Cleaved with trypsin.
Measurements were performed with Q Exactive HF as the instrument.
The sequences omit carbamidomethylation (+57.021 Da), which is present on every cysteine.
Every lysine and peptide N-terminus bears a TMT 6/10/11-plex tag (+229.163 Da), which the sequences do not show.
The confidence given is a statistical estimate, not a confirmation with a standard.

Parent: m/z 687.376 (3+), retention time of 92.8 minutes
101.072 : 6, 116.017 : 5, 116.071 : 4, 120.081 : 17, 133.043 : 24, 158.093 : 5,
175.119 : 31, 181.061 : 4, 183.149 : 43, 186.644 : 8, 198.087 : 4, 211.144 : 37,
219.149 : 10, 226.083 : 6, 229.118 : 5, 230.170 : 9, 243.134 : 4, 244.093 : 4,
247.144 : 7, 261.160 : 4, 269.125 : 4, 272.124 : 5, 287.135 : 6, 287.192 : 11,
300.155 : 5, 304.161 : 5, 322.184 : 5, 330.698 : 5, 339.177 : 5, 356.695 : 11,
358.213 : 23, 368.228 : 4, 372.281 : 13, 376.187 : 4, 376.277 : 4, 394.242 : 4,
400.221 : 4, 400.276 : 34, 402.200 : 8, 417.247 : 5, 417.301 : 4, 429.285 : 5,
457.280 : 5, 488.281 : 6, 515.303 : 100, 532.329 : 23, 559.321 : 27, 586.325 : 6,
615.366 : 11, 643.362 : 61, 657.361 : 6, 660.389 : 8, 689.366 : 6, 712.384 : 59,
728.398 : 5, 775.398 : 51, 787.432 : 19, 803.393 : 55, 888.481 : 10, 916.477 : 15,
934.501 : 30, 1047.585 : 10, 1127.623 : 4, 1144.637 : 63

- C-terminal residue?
  Arginine [R].

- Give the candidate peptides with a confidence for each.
  GIDQCIPLFVEAALER
Confidence: 99%

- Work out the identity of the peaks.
  * 175.119 = y1
* 304.161 = y2
* 417.247 = y3
* 488.281 = y4
* 559.321 = y5
* 787.432 = y7
* 934.501 = y8
* 1047.585 = y9
* 1144.637 = y10
* 287.192 = b1
* 400.276 = b2
* 515.303 = b3
* 643.362 = b4
* 803.393 = b5
* 916.477 = b6
* 158.093 = y1-17
* 287.135 = y2-17
* 400.221 = y3-17
* 372.281 = a2
* 615.366 = a4
* 775.398 = a5
* 888.481 = a6
* 183.149 = internal IP-28
* 211.144 = internal IP
* 219.149 = internal FV-28
* 229.118 = internal ID
* 243.134 = internal LE
* 244.093 = internal DQ
* 247.144 = internal FV
* 261.160 = internal LF
* 272.124 = internal EAA
* 300.155 = internal VEA
* 358.213 = internal PLF
* 376.187 = internal FVE
* 457.280 = internal PLFV
* 586.325 = internal PLFVE
* 657.361 = internal PLFVEA
* 101.072 = imm Q
* 120.081 = imm F
* 133.043 = imm C(cam)
* 230.170 = cleaved tag

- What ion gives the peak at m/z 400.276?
  m/z 400.276 represents b2, namely the first 2 residues (GI), charge 1+.

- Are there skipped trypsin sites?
  No missed sites.